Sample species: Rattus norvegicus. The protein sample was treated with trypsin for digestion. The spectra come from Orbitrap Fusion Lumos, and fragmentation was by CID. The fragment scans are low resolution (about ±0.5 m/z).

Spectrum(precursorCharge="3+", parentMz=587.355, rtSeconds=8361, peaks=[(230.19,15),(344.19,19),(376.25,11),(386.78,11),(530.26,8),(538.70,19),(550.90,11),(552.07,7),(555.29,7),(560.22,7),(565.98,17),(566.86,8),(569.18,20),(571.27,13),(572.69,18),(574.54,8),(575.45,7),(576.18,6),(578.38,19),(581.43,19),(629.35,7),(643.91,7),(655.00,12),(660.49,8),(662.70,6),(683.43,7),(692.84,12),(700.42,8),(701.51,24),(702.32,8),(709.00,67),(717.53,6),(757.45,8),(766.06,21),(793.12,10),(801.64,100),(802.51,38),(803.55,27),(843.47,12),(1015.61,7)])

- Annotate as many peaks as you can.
  b1 344.19; y1 376.25; b5^2 386.78; y8^2 530.26; a3 560.22; b3-NH3 571.27; p-H2O^3 581.43; y3-NH3 629.35; y10^2 660.49; b4-H2O 683.43; b11^2 692.84; b4 701.51; b4+i 702.32; y11^2 709.00; y4 717.53; b6 843.47

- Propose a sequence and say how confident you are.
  {"[TMT6plex]-NPFLAAVTANRK[TMT6plex]": "99%"}

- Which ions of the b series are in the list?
  b1, b4, b5, b6 and b11.